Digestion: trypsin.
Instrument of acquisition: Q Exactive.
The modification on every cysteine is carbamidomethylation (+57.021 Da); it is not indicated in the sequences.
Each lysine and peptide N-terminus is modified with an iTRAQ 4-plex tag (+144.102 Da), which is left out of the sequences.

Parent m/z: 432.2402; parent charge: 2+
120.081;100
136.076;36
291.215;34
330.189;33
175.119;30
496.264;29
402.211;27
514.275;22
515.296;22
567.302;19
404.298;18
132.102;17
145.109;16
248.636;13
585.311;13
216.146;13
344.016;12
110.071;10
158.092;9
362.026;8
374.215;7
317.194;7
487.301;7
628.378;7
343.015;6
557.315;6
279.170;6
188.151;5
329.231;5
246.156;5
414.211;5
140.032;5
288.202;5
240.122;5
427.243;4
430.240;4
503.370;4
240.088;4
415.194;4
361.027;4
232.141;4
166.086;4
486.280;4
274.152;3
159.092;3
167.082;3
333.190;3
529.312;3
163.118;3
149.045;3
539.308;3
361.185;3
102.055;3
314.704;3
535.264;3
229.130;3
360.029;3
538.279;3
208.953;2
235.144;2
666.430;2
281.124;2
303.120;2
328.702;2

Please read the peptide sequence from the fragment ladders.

The 2+ precursor at m/z 432.2402 corresponds to a neutral mass of 862.466 Da.

b ions, from the N-terminus, starting at a proton (1.007):
b1 216.146: +215.139 = A with the terminal +144.10
b2 330.189: +114.043 = N
b3 427.243: +97.054 = P
b4 514.275: +87.032 = S
b5 585.311: +71.036 = A
Step from the last b ion to MH+ less water: 260.15 = a mass that would fit F + L/I

Together the steps give ANPSA(260.15 Da), with each open stretch written as its mass.

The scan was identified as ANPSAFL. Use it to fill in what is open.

Gap 260.15 -> FL (260.152)
The peptide's calculated mass is 862.467 Da.

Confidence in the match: probable
Fragment assignments: 132.102 is y1, 279.170 is y2, 216.146 is b1, 330.189 is b2, 427.243 is b3, 514.275 is b4, 585.311 is b5, 496.264 is b4-H2O, 567.302 is b5-H2O, 188.151 is a1, 486.280 is a4, 557.315 is a5, 120.081 is F immonium, 145.109 is tag ion